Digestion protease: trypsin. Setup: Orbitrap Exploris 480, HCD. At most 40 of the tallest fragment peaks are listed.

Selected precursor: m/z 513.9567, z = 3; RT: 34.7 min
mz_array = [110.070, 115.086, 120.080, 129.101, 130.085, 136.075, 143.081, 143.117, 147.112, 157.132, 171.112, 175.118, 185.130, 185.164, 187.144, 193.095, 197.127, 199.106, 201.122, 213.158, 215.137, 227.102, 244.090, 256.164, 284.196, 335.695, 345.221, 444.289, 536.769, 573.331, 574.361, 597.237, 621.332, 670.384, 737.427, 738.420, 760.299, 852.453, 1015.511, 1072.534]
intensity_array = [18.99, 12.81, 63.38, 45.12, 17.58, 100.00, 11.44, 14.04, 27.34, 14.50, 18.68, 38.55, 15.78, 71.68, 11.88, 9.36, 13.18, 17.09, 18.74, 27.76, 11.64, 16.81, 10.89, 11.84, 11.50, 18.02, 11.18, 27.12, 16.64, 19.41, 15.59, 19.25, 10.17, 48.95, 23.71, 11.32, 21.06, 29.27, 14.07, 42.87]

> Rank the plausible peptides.
VIAALGYDYALSKR (confident, 99%)

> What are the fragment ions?
  136.075 imm Y
  185.164 a2
  670.384 b7-H2O
  1072.534 y9
  175.118 y1
  852.453 y7
  213.158 b2
  737.427 y6
  201.122 int(LS)
  171.112 int(LG)
  536.769 y9++
  574.361 y5
  1015.511 y8
  143.117 int(LG-CO)
  115.086 int(AA-CO)
  256.164 int(IAA)
  284.196 b3
  143.081 int(AA)

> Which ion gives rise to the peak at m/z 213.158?
That's b2 at m/z 213.158, in other words the first 2 residues (VI), charge 1+.